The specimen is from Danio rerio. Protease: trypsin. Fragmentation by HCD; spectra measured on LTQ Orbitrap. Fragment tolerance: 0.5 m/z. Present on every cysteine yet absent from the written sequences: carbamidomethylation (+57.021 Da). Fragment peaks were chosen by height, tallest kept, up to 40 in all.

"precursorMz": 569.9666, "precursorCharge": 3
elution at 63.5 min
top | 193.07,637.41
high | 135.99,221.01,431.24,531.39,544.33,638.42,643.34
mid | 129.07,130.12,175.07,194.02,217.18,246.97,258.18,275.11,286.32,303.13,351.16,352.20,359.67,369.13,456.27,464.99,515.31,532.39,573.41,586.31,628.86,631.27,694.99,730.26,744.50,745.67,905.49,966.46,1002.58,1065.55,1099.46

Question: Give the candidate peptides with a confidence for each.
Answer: GYVDPDRYVVIGAQR
Certainty: 0.99

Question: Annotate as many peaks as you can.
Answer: y11++ 637.41, a2 193.07, Imm-Y 135.99, y4 431.24, y6 643.34, b2 221.01, y9++ 531.39, y5 544.33, y1 175.07, y13++ 744.50, y8 905.49, b8 966.46, b9 1065.55, y2 303.13

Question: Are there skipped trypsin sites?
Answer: 1, after R7.